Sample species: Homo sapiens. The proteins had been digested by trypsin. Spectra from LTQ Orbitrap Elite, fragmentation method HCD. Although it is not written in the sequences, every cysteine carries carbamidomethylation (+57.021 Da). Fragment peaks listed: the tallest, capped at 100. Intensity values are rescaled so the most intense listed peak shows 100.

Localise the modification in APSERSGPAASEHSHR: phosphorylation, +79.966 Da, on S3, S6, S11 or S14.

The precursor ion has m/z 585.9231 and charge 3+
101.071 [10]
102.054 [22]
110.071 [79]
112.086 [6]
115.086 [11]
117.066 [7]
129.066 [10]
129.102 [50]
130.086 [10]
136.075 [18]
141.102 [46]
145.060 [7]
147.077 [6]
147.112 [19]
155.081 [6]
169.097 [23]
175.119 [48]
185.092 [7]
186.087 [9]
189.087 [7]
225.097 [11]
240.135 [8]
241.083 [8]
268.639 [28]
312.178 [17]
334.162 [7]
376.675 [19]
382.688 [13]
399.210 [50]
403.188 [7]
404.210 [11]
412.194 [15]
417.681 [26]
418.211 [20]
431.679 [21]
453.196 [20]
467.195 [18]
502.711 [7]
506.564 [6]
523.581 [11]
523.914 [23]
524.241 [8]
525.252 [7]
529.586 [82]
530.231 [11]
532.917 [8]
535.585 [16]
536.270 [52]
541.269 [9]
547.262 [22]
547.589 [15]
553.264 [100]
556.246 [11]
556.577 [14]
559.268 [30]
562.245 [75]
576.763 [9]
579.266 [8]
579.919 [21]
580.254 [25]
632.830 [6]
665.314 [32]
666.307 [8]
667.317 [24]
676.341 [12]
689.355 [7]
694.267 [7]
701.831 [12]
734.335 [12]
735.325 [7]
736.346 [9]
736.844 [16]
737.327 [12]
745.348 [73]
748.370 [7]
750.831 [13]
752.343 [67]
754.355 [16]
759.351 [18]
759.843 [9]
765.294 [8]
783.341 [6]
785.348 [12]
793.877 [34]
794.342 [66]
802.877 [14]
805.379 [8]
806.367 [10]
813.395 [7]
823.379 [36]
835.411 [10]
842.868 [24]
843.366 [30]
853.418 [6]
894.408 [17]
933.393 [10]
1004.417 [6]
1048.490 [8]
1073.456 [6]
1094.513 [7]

The observation of b5 at 541.269 and y13(2+) at 750.831 is consistent with S6 and inconsistent with S3. Checked against b8(2+) at 431.679, y6 at 752.343 and y7 at 823.379: S6 fits, no fit for S11. Placement on S6 fits y3 at 399.210, y4 at 536.270 and y6 at 752.343; placement on S14 does not. The site turns out to be S6: APSERS[Phospho]GPAASEHSHR.

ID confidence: 99%
Annotation: 102.054 (imm E), 110.071 (imm H), 112.086 (imm R-NH3), 141.102 (a2), 155.081 (int(GP)), 169.097 (b2), 175.119 (y1), 185.092 (int(PS)), 225.097 (int(HS)), 240.135 (int(PAA)), 268.639 (y4(2+)), 312.178 (y2), 334.162 (b7-H3PO4(2+)), 376.675 (y6(2+)), 382.688 (b8-H3PO4(2+)), 399.210 (y3), 403.188 (y7-H2O(2+)), 412.194 (y7(2+)), 418.211 (b9-H3PO4(2+)), 431.679 (b8(2+)), 467.195 (b9(2+)), 502.711 (b10(2+)), 524.241 (b5-NH3), 536.270 (y4), 541.269 (b5), 553.264 (precursor-H3PO4(3+)), 559.268 (y11-H3PO4(2+)), 562.245 (y15(3+)), 579.919 (precursor-H2O(3+)), 580.254 (precursor-NH3(3+)), 665.314 (y5), 667.317 (b7-H3PO4), 701.831 (y13-H3PO4(2+)), 734.335 (y6-H2O), 735.325 (y6-NH3), 745.348 (y14-H3PO4(2+)), 750.831 (y13(2+)), 752.343 (y6), 765.294 (b7), 793.877 (y15-H3PO4(2+)), 794.342 (y14(2+)), 805.379 (y7-H2O), 806.367 (y7-NH3), 823.379 (y7), 835.411 (b9-H3PO4), 842.868 (y15(2+)), 843.366 (y15(2+) 13C), 894.408 (y8), 933.393 (b9), 1004.417 (b10), 1048.490 (y10), 1073.456 (b11-H2O)